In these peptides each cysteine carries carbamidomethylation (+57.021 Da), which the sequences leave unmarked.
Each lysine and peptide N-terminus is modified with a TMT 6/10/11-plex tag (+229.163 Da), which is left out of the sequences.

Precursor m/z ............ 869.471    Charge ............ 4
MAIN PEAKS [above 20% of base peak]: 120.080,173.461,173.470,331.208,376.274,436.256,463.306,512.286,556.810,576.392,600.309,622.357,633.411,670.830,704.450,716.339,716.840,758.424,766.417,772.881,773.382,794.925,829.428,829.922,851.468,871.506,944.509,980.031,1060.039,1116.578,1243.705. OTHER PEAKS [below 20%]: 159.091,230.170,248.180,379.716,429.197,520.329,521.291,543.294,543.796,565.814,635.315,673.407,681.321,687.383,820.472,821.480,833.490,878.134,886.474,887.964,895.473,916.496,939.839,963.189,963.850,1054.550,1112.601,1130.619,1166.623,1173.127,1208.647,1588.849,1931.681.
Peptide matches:
1. TLQDAISTALLCAWLGGLSESTKPGDVGR (prob. 99%)
PTMs: only the fixed ones; Elemental formula: C146[13C]8H254N38[15N]2O48S; Calculated monoisotopic mass: 3473.8594 Da; From protein: Putative sequence-specific DNA binding protein (CTHT_0052830, G0SDS6); Protein positions: 96-124; Protein's organism: Chaetomium thermophilum; Stretches of unproven order: T1-D4, S7-T8, G17-K23, P24-D26, V27-R29
Peak assignments: 159.091 is Imm-W | 230.170 is whole tag | 331.208 is y_3 | 600.309 is y_6 | 687.383 is b_4 | 758.424 is b_5 | 766.417 is y_13^2 | 794.925 is y_14^2 | 851.468 is y_15^2 | 871.506 is b_6 | 944.509 is y_16^2 | 980.031 is y_17^2 | 1060.039 is y_18^2 | 1116.578 is y_19^2 | 1130.619 is b_9 | 1173.127 is y_20^2 | 1208.647 is y_21^2 | 1243.705 is b_10 | 1588.849 is y_14

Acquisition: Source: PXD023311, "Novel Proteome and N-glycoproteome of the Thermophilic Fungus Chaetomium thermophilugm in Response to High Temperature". Sampled organism(s): Thermochaetoides thermophila. Conditions of this sample: strain: CGMCC 3.17990; material: mycelium; medium: CCM medium; time: 3 days growth; temperature: 30, 50 and 55 °C mixed in one TMT set; fraction: 9. The digest was prepared with trypsin. Spectra from Q Exactive Plus, fragmentation method HCD.